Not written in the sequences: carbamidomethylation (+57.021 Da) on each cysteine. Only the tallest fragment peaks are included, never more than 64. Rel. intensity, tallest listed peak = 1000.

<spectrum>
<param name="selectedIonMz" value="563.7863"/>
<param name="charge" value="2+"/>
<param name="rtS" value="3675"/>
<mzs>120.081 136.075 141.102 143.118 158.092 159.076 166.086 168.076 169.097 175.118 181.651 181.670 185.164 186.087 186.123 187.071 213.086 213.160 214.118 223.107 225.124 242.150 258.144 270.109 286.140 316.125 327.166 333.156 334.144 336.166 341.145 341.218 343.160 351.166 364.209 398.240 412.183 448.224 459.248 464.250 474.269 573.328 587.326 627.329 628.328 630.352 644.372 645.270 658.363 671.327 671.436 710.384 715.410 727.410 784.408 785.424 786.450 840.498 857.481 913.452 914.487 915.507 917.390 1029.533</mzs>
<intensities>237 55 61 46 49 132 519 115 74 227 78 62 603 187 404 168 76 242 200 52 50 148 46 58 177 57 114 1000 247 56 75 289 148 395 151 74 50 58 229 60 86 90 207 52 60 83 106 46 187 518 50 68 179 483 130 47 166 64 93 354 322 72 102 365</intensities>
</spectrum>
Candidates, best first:
#1 NVEIPDHFR | 99%
Modifications: none; Molecular formula: C50H75N15O15; Monoisotopic mass: 1125.5567 Da; Error: +1.2 ppm; Intensity explained: 24%
Fragment annotation:
175.118,y1
459.248,y3
671.327,y5
336.166,y5 2+
784.408,y6
913.452,y7
214.118,b2
343.160,b3
158.092,y1-NH3
448.224,y7-H2O 2+
186.123,a2
120.081,imm. F

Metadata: Sampled organism(s): Mycobacterium tuberculosis H37Rv. The digesting enzyme was trypsin. Instrument = Orbitrap Eclipse.